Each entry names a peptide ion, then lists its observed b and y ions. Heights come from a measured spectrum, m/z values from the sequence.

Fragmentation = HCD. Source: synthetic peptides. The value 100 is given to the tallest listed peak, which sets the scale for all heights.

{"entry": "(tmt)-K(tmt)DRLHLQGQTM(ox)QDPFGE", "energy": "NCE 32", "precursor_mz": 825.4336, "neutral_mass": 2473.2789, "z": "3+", "mass_to_charge": [148.060, 205.082, 351.731, 352.150, 429.782, 449.203, 486.324, 554.853, 564.230, 587.428, 611.395, 675.424, 702.455, 703.935, 767.965, 818.488, 892.006, 956.035, 1013.549], "relInt": [14, 14, 14, 27, 5, 98, 5, 24, 13, 8, 21, 38, 17, 21, 57, 30, 21, 17, 100], "ann": ["y1+", "y2+", "b2++", "y3+", "b3++", "y4+", "b4++", "b5++", "y5+", "b1+", "b6++", "b7++", "b2+", "b8++", "b9++", "b10++", "b11++", "b12++", "b13++"]}

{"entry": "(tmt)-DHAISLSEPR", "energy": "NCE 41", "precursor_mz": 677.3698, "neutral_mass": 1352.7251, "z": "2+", "mass_to_charge": [175.119, 272.172, 345.197, 377.208, 482.256, 553.293, 601.330, 666.377, 688.362, 753.409, 801.446, 866.493, 872.484, 953.525, 1009.543, 1082.568], "relInt": [55, 100, 43, 6, 28, 41, 4, 17, 11, 11, 9, 5, 12, 6, 28, 4], "ann": ["y1+", "y2+", "b1+", "b5++", "b2+", "b3+", "y5+", "b4+", "y6+", "b5+", "y7+", "b6+", "y8+", "b7+", "y9+", "b8+"]}

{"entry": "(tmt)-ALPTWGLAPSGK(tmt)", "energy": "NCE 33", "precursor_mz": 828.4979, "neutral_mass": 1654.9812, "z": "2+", "mass_to_charge": [301.207, 376.276, 414.291, 433.297, 511.344, 520.329, 612.392, 617.382, 621.856, 678.398, 688.419, 798.471, 801.503, 855.493, 858.525, 968.577, 1039.614, 1044.604, 1145.652, 1242.704, 1355.788], "relInt": [48, 5, 100, 7, 2, 3, 11, 80, 6, 6, 29, 10, 7, 10, 25, 13, 18, 9, 4, 41, 4], "ann": ["b1+", "y1+", "b2+", "y2+", "b3+", "y3+", "b4+", "y4+", "y10++", "y11++", "y5+", "b5+", "y6+", "b6+", "y7+", "b7+", "b8+", "y8+", "y9+", "y10+", "y11+"]}

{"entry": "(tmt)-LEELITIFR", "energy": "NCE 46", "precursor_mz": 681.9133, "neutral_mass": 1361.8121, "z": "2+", "mass_to_charge": [175.119, 322.187, 343.254, 435.271, 472.297, 536.319, 601.339, 649.403, 714.424, 762.487, 827.508, 891.530, 928.555, 1020.572], "relInt": [61, 13, 20, 9, 35, 8, 100, 5, 83, 11, 23, 10, 7, 7], "ann": ["y1+", "y2+", "b1+", "y3+", "b2+", "y4+", "b3+", "y5+", "b4+", "y6+", "b5+", "y7+", "b6+", "y8+"]}

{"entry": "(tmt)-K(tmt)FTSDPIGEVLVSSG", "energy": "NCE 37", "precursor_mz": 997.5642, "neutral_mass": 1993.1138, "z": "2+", "mass_to_charge": [163.071, 250.103, 587.428, 624.374, 652.884, 717.406, 734.497, 766.940, 823.482, 835.544, 922.576, 1037.603, 1247.740, 1433.804], "relInt": [2, 2, 6, 22, 26, 100, 2, 25, 4, 2, 1, 20, 1, 4], "ann": ["y2+", "y3+", "b1+", "b7++", "b8++", "b9++", "b2+", "b10++", "b11++", "b3+", "b4+", "b5+", "b7+", "b9+"]}

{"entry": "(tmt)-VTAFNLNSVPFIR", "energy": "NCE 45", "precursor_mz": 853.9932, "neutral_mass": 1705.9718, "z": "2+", "mass_to_charge": [175.119, 288.203, 329.239, 430.286, 435.271, 501.323, 532.324, 631.393, 648.392, 718.425, 762.435, 832.468, 875.519, 945.552, 989.562, 1059.595, 1076.594, 1206.663, 1277.700, 1378.748], "relInt": [100, 14, 83, 59, 4, 60, 49, 9, 34, 8, 54, 5, 12, 5, 9, 4, 4, 3, 4, 3], "ann": ["y1+", "y2+", "b1+", "b2+", "y3+", "b3+", "y4+", "y5+", "b4+", "y6+", "b5+", "y7+", "b6+", "y8+", "b7+", "y9+", "b8+", "y10+", "y11+", "y12+"]}

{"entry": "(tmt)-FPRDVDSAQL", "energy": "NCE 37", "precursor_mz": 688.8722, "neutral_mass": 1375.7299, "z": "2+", "mass_to_charge": [132.102, 260.160, 377.239, 422.748, 480.261, 523.777, 559.296, 623.325, 630.393, 632.325, 745.419, 959.515, 1000.506, 1046.547, 1117.584], "relInt": [7, 8, 26, 6, 100, 21, 21, 36, 3, 62, 4, 11, 15, 5, 11], "ann": ["y1+", "y2+", "b1+", "b5++", "b6++", "b7++", "b8++", "b9++", "b3+", "y6+", "b4+", "b6+", "y9+", "b7+", "b8+"]}

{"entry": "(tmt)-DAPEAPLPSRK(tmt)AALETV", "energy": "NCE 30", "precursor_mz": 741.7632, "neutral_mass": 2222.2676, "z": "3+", "mass_to_charge": [345.197, 416.234, 642.330, 650.893, 713.367, 755.961, 791.480, 904.528, 923.504, 940.046], "relInt": [75, 50, 75, 25, 63, 25, 100, 50, 12, 75], "ann": ["b1+", "b2+", "b4+", "y10++", "b5+", "y12++", "y13++", "y15++", "b7+", "y16++"]}

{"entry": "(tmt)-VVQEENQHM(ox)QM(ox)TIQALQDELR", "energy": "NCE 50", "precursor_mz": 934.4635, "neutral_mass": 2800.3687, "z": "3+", "mass_to_charge": [175.119, 288.203, 329.239, 417.246, 428.307, 532.273, 556.366, 597.309, 660.331, 685.408, 773.415, 814.451, 844.452, 928.494, 972.511, 1056.552, 1085.595, 1186.643], "relInt": [53, 37, 100, 29, 77, 6, 56, 3, 5, 46, 5, 36, 6, 27, 3, 15, 11, 6], "ann": ["y1+", "y2+", "b1+", "y3+", "b2+", "y4+", "b3+", "b8++", "y5+", "b4+", "y6+", "b5+", "y7+", "b6+", "y8+", "b7+", "y9+", "y10+"]}

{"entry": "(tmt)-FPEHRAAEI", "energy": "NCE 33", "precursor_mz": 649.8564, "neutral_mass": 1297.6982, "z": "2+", "mass_to_charge": [261.145, 370.700, 377.239, 448.751, 461.741, 474.291, 484.269, 519.788, 559.320, 584.309, 603.334, 696.379, 740.393, 922.474], "relInt": [2, 3, 100, 21, 7, 2, 6, 8, 4, 47, 52, 62, 7, 91], "ann": ["y2+", "b4++", "b1+", "b5++", "y8++", "b2+", "b6++", "b7++", "y5+", "b8++", "b3+", "y6+", "b4+", "y8+"]}

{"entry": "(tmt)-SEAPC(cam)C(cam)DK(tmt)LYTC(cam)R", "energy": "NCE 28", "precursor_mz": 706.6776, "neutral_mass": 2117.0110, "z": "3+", "mass_to_charge": [175.119, 317.202, 335.150, 436.197, 446.245, 517.282, 535.305, 592.818, 599.261, 703.844, 712.345, 752.849, 760.386, 801.375, 836.894, 841.918, 892.442, 972.457, 1049.423], "relInt": [19, 8, 5, 6, 20, 23, 100, 6, 9, 29, 4, 3, 27, 22, 22, 24, 9, 13, 22], "ann": ["y1+", "b1+", "y2+", "y3+", "b2+", "b3+", "y6++", "y7++", "y4+", "b8++", "y5+", "y9++", "b9++", "y10++", "y11++", "b10++", "b11++", "b12++", "b7+"]}

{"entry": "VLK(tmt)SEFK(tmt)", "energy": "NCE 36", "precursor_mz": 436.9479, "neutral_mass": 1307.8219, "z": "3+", "mass_to_charge": [213.160, 262.176, 285.712, 376.276, 523.344, 548.842, 570.418, 605.384, 652.387, 657.450, 739.419, 786.492], "relInt": [14, 5, 4, 96, 100, 70, 9, 21, 13, 2, 28, 3], "ann": ["b2+", "y2++", "b3++", "y1+", "y2+", "y5++", "b3+", "y6++", "y3+", "b4+", "y4+", "b5+"]}